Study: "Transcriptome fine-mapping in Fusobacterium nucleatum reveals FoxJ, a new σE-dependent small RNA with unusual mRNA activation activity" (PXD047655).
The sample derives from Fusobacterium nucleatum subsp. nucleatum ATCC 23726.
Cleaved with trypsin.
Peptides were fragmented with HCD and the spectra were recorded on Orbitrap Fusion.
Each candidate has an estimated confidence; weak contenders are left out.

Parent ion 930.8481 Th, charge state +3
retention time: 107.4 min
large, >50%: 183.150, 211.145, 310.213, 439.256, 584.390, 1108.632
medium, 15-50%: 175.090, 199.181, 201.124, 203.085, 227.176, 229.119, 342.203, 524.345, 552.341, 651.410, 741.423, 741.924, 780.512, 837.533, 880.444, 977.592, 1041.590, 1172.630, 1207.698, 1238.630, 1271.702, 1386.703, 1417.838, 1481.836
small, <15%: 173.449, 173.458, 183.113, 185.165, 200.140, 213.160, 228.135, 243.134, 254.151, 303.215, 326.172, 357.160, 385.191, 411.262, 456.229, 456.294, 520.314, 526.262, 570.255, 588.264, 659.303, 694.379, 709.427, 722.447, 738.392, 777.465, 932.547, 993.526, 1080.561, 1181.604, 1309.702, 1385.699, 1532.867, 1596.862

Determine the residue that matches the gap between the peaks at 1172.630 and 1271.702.
The spacing comes out at 99.072. That corresponds to valine (V), residue mass 99.068.

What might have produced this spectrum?
PLVEIVATGTGGVDPLVMGM[Oxidation]GPVPAIRK
Confidence in the match: 0.98
Alternatives: none

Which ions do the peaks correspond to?
- 183.150: a2+
- 185.165: int LV-CO
- 200.140: y3-NH3++
- 201.124: int VE-CO
- 211.145: b2+
- 213.160: int LV
- 229.119: int VE
- 243.134: int EI
- 254.151: int GPV
- 303.215: y2+
- 310.213: b3+
- 326.172: int DPL
- 342.203: int LVE
- 411.262: a4+
- 439.256: b4+
- 524.345: a5+
- 552.341: b5+
- 584.390: y5+
- 651.410: b6+
- 709.427: y14-CH4SO++
- 722.447: b7+
- 741.423: y14++
- 741.924: y14++ M+1
- 780.512: y7+
- 837.533: y8+
- 977.592: y10-CH4SO+
- 1041.590: y10+
- 1108.632: y11-CH4SO+
- 1172.630: y11+
- 1207.698: y12-CH4SO+
- 1271.702: y12+
- 1309.702: b14+
- 1417.838: y14-CH4SO+
- 1481.836: y14+
- 1532.867: y15-CH4SO+
- 1596.862: y15+

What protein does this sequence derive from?
Acetyl-CoA C-acetyltransferase (atoB, D5RE94), residues 272 to 299.

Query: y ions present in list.
y2, y5, y7, y8, y10, y11, y12, y14 and y15.

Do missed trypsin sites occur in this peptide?
1, located after R27.